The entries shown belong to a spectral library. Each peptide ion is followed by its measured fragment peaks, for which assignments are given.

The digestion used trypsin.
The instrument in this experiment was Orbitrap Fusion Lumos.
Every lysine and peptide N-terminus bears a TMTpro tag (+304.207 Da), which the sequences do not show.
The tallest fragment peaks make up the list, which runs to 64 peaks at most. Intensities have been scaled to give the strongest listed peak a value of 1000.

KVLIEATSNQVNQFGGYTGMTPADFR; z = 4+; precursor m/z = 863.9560
Mz 226.082 I 98 | Mz 226.817 I 696 | Mz 226.833 I 130 | Mz 243.108 I 130 ann internal NQ |
Mz 305.214 I 65 ann cleaved tag | Mz 322.164 I 72 | Mz 322.187 I 904 ann y2 | Mz 397.936 I 74 |
Mz 413.182 I 62 | Mz 418.298 I 176 | Mz 421.615 I 83 | Mz 449.296 I 67 |
Mz 451.320 I 182 | Mz 455.298 I 86 | Mz 472.300 I 95 | Mz 475.338 I 291 ann b3²⁺ |
Mz 478.305 I 111 | Mz 516.319 I 139 | Mz 517.368 I 89 | Mz 531.880 I 446 ann b4²⁺ |
Mz 563.287 I 103 | Mz 565.009 I 263 | Mz 596.401 I 735 ann b5²⁺ | Mz 598.364 I 91 |
Mz 605.303 I 458 ann y5 | Mz 618.413 I 178 | Mz 631.919 I 769 ann b6²⁺ | Mz 673.445 I 207 |
Mz 678.732 I 261 | Mz 682.443 I 564 ann b7²⁺ | Mz 706.351 I 295 ann y6 | Mz 716.955 I 320 ann b8-H2O²⁺ |
Mz 725.959 I 269 ann b8²⁺ | Mz 731.497 I 534 | Mz 769.371 I 167 | Mz 773.975 I 237 ann b9-H2O²⁺ |
Mz 782.981 I 403 ann b9²⁺ | Mz 791.491 I 427 | Mz 833.018 I 187 | Mz 847.010 I 1000 ann b10²⁺ |
Mz 894.414 I 502 ann y8 | Mz 896.541 I 312 ann b11²⁺ | Mz 930.456 I 250 | Mz 953.564 I 196 ann b12²⁺ |
Mz 962.078 I 73 | Mz 977.448 I 70 ann y9-H2O | Mz 988.510 I 139 | Mz 995.459 I 496 ann y9 |
Mz 1005.531 I 69 | Mz 1017.600 I 83 ann b13²⁺ | Mz 1053.664 I 91 | Mz 1062.755 I 66 ann b4 |
Mz 1158.522 I 93 ann y10 | Mz 1191.794 I 77 ann b5 | Mz 1215.551 I 145 ann y11 | Mz 1216.538 I 76 |
Mz 1218.636 I 77 | Mz 1255.562 I 64 | Mz 1272.568 I 631 ann y12 | Mz 1419.634 I 241 ann y13 |
Mz 1661.724 I 80 ann y15 | Mz 1859.928 I 69 | Mz 2947.704 I 64 | Mz 2981.229 I 144
Reliability: 0.99

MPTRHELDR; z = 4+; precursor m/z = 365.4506
Mz 110.071 I 104 ann immonium H | Mz 175.119 I 291 ann y1 | Mz 186.332 I 83 | Mz 206.664 I 78 |
Mz 226.811 I 331 | Mz 226.828 I 989 | Mz 259.846 I 69 | Mz 282.531 I 80 |
Mz 290.146 I 115 ann y2 | Mz 305.215 I 531 ann cleaved tag | Mz 333.360 I 82 | Mz 335.168 I 77 ann y5²⁺ |
Mz 348.256 I 1000 | Mz 355.209 I 96 ann internal PTR | Mz 403.229 I 237 ann y3 | Mz 408.261 I 131 ann a1 |
Mz 436.255 I 160 ann b1 | Mz 446.720 I 101 | Mz 463.742 I 385 ann y7²⁺ | Mz 503.265 I 132 ann y8-H2O²⁺ |
Mz 503.757 I 188 ann y8-NH3²⁺ | Mz 512.269 I 706 ann y8²⁺ | Mz 514.313 I 82 | Mz 532.272 I 95 ann y4 |
Mz 632.870 I 70 | Mz 669.330 I 174 ann y5 | Mz 713.970 I 66 | Mz 719.776 I 69 |
Mz 745.317 I 153 | Mz 849.423 I 160 | Mz 992.378 I 69 | Mz 1156.013 I 86 |
Mz 1331.375 I 79 | Mz 1430.724 I 84
Reliability: 0.99

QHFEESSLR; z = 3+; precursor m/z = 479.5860
Mz 110.071 I 506 ann immonium H | Mz 120.081 I 264 ann immonium F | Mz 175.119 I 162 ann y1 | Mz 226.822 I 212 |
Mz 249.123 I 54 ann internal FE-CO | Mz 263.159 I 80 | Mz 271.175 I 33 ann y2-NH3 | Mz 271.672 I 238 |
Mz 277.118 I 49 ann internal FE | Mz 285.134 I 34 ann internal HF | Mz 285.669 I 260 ann b2²⁺ | Mz 288.203 I 33 ann y2 |
Mz 299.062 I 29 | Mz 304.162 I 84 | Mz 305.214 I 93 ann cleaved tag | Mz 322.241 I 52 |
Mz 345.206 I 35 | Mz 356.070 I 21 | Mz 358.208 I 25 ann y3-NH3 | Mz 359.204 I 45 ann b3²⁺ |
Mz 375.235 I 27 ann y3 | Mz 379.125 I 20 | Mz 405.278 I 161 ann a1 | Mz 423.725 I 109 ann b4²⁺ |
Mz 432.271 I 37 | Mz 433.273 I 1000 ann b1 | Mz 451.320 I 91 | Mz 462.267 I 235 ann y4 |
Mz 488.248 I 46 ann b5²⁺ | Mz 502.742 I 71 ann y8²⁺ | Mz 538.352 I 48 | Mz 542.336 I 90 ann a2 |
Mz 548.373 I 57 | Mz 566.345 I 49 | Mz 570.332 I 277 ann b2 | Mz 573.297 I 54 ann y5-H2O |
Mz 591.309 I 255 ann y5 | Mz 605.320 I 24 | Mz 629.270 I 33 | Mz 637.784 I 72 |
Mz 638.281 I 145 | Mz 689.360 I 24 | Mz 702.341 I 125 ann y6-H2O | Mz 706.368 I 20 |
Mz 720.351 I 514 ann y6 | Mz 745.556 I 16 | Mz 766.334 I 14 | Mz 767.339 I 26 |
Mz 815.366 I 13 | Mz 831.396 I 16 | Mz 849.411 I 34 ann y7-H2O | Mz 850.398 I 15 ann y7-NH3 |
Mz 867.420 I 416 ann y7 | Mz 877.409 I 26 | Mz 972.405 I 18 | Mz 973.413 I 18 |
Mz 987.462 I 15 ann y8-NH3 | Mz 1004.475 I 91 ann y8 | Mz 1102.444 I 18 | Mz 1119.465 I 12 |
Mz 1156.006 I 19
Reliability: 0.99